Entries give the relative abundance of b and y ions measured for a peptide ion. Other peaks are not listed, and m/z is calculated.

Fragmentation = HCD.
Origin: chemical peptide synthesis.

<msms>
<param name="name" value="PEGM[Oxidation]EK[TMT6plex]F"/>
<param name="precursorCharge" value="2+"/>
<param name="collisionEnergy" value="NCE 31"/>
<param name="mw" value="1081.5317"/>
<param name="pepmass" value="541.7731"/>
<mz>166.086 227.103 284.124 400.215 431.159 459.234 523.344 652.387 799.422 856.444 917.460 985.486</mz>
<height>0.444 0.766 0.271 0.086 0.111 0.358 0.420 0.568 0.136 1.000 0.136 0.444</height>
<assignment>"y1" "b2" "b3" "y4²⁺" "b4" "b6²⁺" "y2" "y3" "y4" "y5" "b6" "y6"</assignment>
</msms>

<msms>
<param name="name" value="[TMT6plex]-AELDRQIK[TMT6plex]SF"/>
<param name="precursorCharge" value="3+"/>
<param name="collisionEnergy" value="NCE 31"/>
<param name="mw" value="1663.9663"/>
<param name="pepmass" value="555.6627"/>
<mz>166.086 253.118 301.207 407.735 430.250 471.764 504.314 528.306 543.334 610.376 618.369 658.361 682.890 723.460 851.519</mz>
<height>0.079 0.105 0.079 0.316 0.263 0.079 1.000 0.053 0.211 0.474 0.316 0.842 0.158 0.237 0.290</height>
<assignment>"y1" "y2" "b1" "b5²⁺" "b2" "b6²⁺" "y6²⁺" "b7²⁺" "b3" "y3" "y8²⁺" "b4" "y9²⁺" "y4" "y5"</assignment>
</msms>

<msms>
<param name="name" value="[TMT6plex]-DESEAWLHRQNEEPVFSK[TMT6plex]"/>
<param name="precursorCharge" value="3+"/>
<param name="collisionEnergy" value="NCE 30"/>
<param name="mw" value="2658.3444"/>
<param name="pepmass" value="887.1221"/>
<mz>345.197 376.276 463.308 474.240 561.272 610.376 677.341 690.314 731.896 741.370 761.352 798.392 800.426 806.497 856.968 862.913 927.434 935.540 947.431 950.007 975.961 985.526 1025.495 1050.047 1060.515 1064.583 1093.563 1099.029 1142.545 1158.084 1197.574</mz>
<height>0.631 0.653 0.347 0.316 0.126 0.505 0.389 0.326 0.158 0.095 0.337 0.189 0.295 1.000 0.189 0.653 0.905 0.326 0.411 0.105 0.147 0.337 0.232 0.126 0.295 0.116 0.200 0.126 0.137 0.305 0.126</height>
<assignment>"b1" "y1" "y2" "b2" "b3" "y3" "b9²⁺" "b4" "y10²⁺" "b10²⁺" "b5" "b11²⁺" "y11²⁺" "y5" "y12²⁺" "b12²⁺" "b13²⁺" "y6" "b6" "y13²⁺" "b14²⁺" "y14²⁺" "b15²⁺" "y15²⁺" "b7" "y7" "y16²⁺" "b16²⁺" "b17²⁺" "y17²⁺" "b8"</assignment>
</msms>

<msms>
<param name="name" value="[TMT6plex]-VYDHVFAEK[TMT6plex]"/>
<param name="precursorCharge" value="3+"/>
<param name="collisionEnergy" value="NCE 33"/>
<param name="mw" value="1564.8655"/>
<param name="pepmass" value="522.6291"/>
<mz>329.239 362.216 372.698 376.276 422.232 480.279 492.302 495.766 505.318 531.284 576.355 595.806 607.329 723.424 744.388 822.492 843.456</mz>
<height>0.020 0.020 1.000 0.170 0.220 0.010 0.020 0.070 0.200 0.030 0.380 0.010 0.510 0.660 0.280 0.060 0.020</height>
<assignment>"b1" "y4²⁺" "b4²⁺" "y1" "b5²⁺" "y6²⁺" "b2" "b6²⁺" "y2" "b7²⁺" "y3" "b8²⁺" "b3" "y4" "b4" "y5" "b5"</assignment>
</msms>

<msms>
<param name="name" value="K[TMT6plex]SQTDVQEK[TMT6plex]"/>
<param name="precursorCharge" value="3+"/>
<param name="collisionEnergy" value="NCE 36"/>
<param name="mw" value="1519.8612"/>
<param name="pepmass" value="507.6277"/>
<mz>337.705 376.276 445.297 505.318 573.356 633.377 674.403 732.445 789.430 847.472 888.499 948.520</mz>
<height>0.060 0.940 0.390 1.000 0.330 0.850 0.120 0.210 0.860 0.090 0.120 0.060</height>
<assignment>"b4²⁺" "y1" "b2" "y2" "b3" "y3" "b4" "y4" "b5" "y5" "b6" "y6"</assignment>
</msms>

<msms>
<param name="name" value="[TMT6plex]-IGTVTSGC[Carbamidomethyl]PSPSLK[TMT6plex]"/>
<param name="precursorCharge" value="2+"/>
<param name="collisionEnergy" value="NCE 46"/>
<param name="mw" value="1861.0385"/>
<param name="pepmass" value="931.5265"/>
<mz>343.254 376.276 400.276 489.360 501.323 576.392 600.392 673.445 701.440 760.477 788.472 845.493 857.529 1005.524 1161.614</mz>
<height>0.720 0.760 0.790 0.250 1.000 0.120 0.340 0.440 0.190 0.120 0.100 0.090 0.070 0.050 0.010</height>
<assignment>"b1" "y1" "b2" "y2" "b3" "y3" "b4" "y4" "b5" "y5" "b6" "b7" "y6" "b8" "y9"</assignment>
</msms>

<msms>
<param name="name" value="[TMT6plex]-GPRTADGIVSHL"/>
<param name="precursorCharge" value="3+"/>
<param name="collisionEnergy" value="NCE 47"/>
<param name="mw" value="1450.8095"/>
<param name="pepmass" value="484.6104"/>
<mz>132.102 269.161 270.676 287.192 321.200 356.193 356.719 384.244 414.232 442.743 455.261 499.285 540.346 548.819 583.320 592.335 625.367 712.430 740.394 811.431 827.457 884.479 997.563</mz>
<height>0.030 0.210 0.090 0.160 0.040 0.040 0.030 0.010 1.000 0.860 0.020 0.240 0.010 0.050 0.040 0.020 0.030 0.020 0.010 0.040 0.170 0.200 0.080</height>
<assignment>"y1" "y2" "b3²⁺" "b1" "b4²⁺" "y3" "b5²⁺" "b2" "b6²⁺" "b7²⁺" "y4" "b8²⁺" "b3" "b9²⁺" "y11²⁺" "b10²⁺" "y6" "b5" "y7" "y8" "b6" "b7" "b8"</assignment>
</msms>